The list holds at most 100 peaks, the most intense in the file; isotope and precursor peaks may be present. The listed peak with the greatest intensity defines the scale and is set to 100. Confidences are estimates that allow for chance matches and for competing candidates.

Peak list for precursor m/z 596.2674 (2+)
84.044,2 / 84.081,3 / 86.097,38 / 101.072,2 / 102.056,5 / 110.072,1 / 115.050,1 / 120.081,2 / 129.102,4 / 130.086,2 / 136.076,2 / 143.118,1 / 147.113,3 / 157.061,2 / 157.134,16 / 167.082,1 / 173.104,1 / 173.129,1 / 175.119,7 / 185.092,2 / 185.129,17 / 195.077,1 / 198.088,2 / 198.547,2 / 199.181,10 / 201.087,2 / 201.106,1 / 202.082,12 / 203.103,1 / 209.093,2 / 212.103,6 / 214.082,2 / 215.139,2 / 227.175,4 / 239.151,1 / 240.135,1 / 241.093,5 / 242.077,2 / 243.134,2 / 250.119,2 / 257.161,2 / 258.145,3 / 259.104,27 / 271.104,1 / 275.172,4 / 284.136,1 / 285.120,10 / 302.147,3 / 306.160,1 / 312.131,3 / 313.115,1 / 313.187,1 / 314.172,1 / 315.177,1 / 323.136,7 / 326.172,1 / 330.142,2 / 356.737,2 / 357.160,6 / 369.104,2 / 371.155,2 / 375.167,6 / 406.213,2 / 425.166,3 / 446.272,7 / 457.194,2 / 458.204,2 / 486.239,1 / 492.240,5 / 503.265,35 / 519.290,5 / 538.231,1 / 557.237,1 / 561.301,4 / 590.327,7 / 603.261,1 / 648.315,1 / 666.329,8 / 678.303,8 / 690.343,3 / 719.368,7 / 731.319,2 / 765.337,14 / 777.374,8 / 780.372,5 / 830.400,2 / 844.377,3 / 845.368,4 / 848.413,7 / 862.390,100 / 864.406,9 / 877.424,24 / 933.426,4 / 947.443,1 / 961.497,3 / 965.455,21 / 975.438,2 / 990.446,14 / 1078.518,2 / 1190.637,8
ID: SNGAPSGEWMR (confidence 99%)
PTMs: none
Elemental formula: C49H74N16O17S
Residues the ladder does not order: S1-N2, G7-E8
What each peak is:
84.044 → Imm-E-H2O
102.056 → Imm-E
175.119 → y1
202.082 → b2
241.093 → b3-H2O
242.077 → b3-NH3
259.104 → b3
302.147 → a4
306.160 → y2
312.131 → b4-H2O
313.115 → b4-NH3
330.142 → b4
371.155 → int PSGE
492.240 → y3
557.237 → int PSGEW
678.303 → y5
765.337 → y6
844.377 → y7-H2O
845.368 → y7-NH3
862.390 → y7
933.426 → y8
990.446 → y9
Probable second peptide in the scan: LAEPNYPMQK (2+), giving y1 147.113, b2 185.129, y2 275.172, b3 314.172, y3 406.213, y4 503.265, y5 666.329, y6 780.372, y7 877.424

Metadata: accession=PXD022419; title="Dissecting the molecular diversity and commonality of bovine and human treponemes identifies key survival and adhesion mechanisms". Sample conditions: organism: Treponema phagedenis; material: cell pellet. Proteins were proteolysed with trypsin. Instrument | Q Exactive.